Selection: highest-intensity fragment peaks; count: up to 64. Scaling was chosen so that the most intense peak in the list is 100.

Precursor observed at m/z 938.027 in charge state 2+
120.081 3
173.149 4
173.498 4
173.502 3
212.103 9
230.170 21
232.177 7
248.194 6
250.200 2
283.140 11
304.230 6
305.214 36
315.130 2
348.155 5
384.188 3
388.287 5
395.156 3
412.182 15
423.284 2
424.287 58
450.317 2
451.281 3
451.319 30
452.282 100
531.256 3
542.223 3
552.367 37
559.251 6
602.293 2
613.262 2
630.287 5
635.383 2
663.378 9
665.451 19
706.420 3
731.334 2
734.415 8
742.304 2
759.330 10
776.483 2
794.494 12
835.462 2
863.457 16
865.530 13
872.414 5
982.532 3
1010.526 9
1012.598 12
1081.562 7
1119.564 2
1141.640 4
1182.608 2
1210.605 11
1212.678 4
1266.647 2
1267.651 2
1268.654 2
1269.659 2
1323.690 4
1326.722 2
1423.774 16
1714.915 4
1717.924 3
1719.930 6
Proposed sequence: [TMTpro]-FPNAEFAEITK[TMTpro]
Conf.: 0.99
PTMs: a TMTpro tag on the N-terminus and a TMTpro tag on K11
Theoretical neutral mass: 1874.0435 Da
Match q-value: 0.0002
Protein: Albumin (Alb, P02770)
Residues: 247-257
Organism: Rattus norvegicus
Peaks accounted for: [(452.282, "b1+"), (424.287, "a1+"), (552.367, "y2+"), (305.214, "whole tag"), (451.319, "y1+"), (665.451, "y3+"), (1423.774, "y10+"), (863.457, "b5+"), (412.182, "internal-PNAE"), (865.530, "y5+"), (1012.598, "y6+"), (794.494, "y4+"), (1210.605, "b8+"), (283.140, "internal-PNA"), (212.103, "internal-PN"), (1010.526, "b6+"), (663.378, "b3+"), (734.415, "b4+"), (1081.562, "b7+"), (559.251, "internal-PNAEF"), (630.287, "internal-PNAEFA"), (348.155, "internal-AEF"), (1141.640, "y7+"), (1323.690, "b9+"), (1212.678, "y8+"), (120.081, "F immonium"), (706.420, "a4+"), (982.532, "a6+"), (835.462, "a5+"), (776.483, "y4-H2O+"), (1326.722, "y9+"), (635.383, "a3+"), (315.130, "internal-NAE"), (1182.608, "a8+")]

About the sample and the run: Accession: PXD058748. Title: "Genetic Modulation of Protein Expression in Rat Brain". Species of origin: Rattus norvegicus. Recorded for this sample: material: whole brain. The digestion used trypsin. Mass spectrometer Orbitrap Fusion, fragmentation HCD.